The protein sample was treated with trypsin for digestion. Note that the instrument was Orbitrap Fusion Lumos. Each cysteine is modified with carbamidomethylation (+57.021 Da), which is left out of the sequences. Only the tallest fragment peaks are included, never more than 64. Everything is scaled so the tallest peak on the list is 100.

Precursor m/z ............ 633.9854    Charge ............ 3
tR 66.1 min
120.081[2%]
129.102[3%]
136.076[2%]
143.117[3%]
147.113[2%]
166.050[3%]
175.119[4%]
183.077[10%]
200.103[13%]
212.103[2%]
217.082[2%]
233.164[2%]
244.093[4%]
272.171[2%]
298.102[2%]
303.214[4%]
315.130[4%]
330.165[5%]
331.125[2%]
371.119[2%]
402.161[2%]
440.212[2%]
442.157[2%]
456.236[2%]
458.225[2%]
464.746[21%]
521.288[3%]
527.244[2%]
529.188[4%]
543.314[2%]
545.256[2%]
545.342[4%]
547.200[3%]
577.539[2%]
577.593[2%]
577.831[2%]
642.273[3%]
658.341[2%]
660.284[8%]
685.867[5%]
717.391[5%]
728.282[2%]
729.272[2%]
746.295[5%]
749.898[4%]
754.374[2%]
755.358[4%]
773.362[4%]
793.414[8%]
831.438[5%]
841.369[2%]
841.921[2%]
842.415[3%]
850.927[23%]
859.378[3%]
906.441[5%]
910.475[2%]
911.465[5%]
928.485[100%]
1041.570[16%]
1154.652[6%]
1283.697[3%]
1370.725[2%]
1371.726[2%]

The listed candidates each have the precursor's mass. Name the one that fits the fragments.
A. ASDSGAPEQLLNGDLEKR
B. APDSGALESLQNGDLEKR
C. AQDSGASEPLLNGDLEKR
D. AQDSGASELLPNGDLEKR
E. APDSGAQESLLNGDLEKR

Choice D, AQDSGASELLPNGDLEKR. The b and y ion matches total 5 for A, 5 for B, 17 for C, 22 for D and 5 for E.

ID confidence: 99%
Fragment matches:
175.12,y1
183.08,b2-NH3
200.10,b2
212.10,int(PN)
217.08,int(SE)
244.09,int(QD)
298.10,b3-NH3
303.21,y2
315.13,b3
330.17,int(SEL)
331.13,int(QDS)
402.16,b4
442.16,b5-NH3
456.24,y8-NH3^2
464.75,y8^2
521.29,y9^2
545.34,y4
577.83,y10^2
685.87,y12^2
717.39,y6
728.28,b8-H2O
729.27,b8-NH3
746.30,b8
749.90,y14^2
793.41,y15^2
831.44,y7
841.37,b9-H2O
841.92,y16-H2O^2
842.42,y16-NH3^2
850.93,y16^2
859.38,b9
906.44,y17-NH3^2
910.48,y8-H2O
911.47,y8-NH3
928.49,y8
1041.57,y9
1154.65,y10
1283.70,y11
1370.73,y12
1371.73,y12 M+1